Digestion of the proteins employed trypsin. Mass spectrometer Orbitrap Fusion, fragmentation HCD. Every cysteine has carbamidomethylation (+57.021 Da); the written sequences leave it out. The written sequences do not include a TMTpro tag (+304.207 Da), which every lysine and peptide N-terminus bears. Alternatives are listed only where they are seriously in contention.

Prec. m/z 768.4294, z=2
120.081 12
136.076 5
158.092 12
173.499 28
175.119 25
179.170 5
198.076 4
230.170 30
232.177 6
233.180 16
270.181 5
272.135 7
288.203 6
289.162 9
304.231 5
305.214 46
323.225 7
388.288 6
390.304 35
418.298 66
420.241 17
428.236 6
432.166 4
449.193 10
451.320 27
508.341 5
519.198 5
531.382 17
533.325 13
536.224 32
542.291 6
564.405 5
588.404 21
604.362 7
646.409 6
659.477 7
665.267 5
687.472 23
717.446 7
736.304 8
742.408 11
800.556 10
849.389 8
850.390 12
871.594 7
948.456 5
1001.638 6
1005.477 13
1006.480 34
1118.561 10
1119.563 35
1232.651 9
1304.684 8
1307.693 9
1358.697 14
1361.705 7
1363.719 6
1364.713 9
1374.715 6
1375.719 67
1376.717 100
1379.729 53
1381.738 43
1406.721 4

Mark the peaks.
175.119 -> y1 +R, 289.162 -> y3 +GG, 449.193 -> y4 +C, 536.224 -> y5 +S, 665.267 -> y6 +E, 736.304 -> y7 +A, 849.389 -> y8 +L, 948.456 -> y9 +V, 1005.477 -> y10 +G, 1118.561 -> y11 +L, 418.298 -> b1 +L, 531.382 -> b2 +L, 588.404 -> b3 +G, 687.472 -> b4 +V, 800.556 -> b5 +L, 871.594 -> b6 +A, 158.092 -> y1-NH3, 272.135 -> y3-NH3, 432.166 -> y4-NH3, 519.198 -> y5-NH3, 390.304 -> a1, 659.477 -> a4, 270.181 -> internal LGV, 305.214 -> cleaved tag

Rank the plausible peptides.
LLGVLAESCGGR [0.99]

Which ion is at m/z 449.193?
m/z 449.193 corresponds to y4, i.e. the last 4 residues (CGGR), charge 1+.

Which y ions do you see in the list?
y1, y3, y4, y5, y6, y7, y8, y9, y10 and y11.

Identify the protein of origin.
Threonine--tRNA ligase, mitochondrial (Tars2, Q68FW7), residues 600 to 611.